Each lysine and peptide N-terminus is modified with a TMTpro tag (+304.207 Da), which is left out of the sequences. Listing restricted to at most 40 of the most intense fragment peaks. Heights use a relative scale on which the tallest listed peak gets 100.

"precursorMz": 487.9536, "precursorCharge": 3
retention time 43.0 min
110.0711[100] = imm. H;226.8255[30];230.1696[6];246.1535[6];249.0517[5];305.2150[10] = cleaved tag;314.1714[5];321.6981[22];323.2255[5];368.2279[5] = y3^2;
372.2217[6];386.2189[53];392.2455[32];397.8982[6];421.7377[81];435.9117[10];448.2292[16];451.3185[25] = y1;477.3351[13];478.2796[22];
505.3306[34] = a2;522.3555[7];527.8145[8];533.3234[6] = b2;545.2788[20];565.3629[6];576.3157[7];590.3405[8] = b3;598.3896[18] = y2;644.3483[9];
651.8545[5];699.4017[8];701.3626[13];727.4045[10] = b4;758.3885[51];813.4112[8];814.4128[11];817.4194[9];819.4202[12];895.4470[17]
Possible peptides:
1. IDGHHFK	very strong, 98%
Modified residues: only the fixed ones
Elemental formula: C55[13C]14H106N14[15N]4O16
Calculated monoisotopic mass: 1460.8385 Da
Precursor mass error: +0.3 ppm
Backbone bonds with an ion: 5 of 6
Protein: Osmotically inducible protein OsmC (yhfA, Q6MNU5)
Protein positions: 8-14
Observed mass: 1460.839 Da
Probably mixed in: SLHEALVHGGVANNAR/4 at m/z 488.02, with y2 = 246.1535; y5 = 545.2788; y6 = 644.3483; y7 = 701.3626; y8 = 758.3885; y9 = 895.4470

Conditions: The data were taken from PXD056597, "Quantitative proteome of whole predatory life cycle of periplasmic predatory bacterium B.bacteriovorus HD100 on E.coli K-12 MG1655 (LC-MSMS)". Species sampled: Bdellovibrio bacteriovorus HD100. The proteins were cleaved with trypsin. Acquired on Orbitrap Fusion Lumos.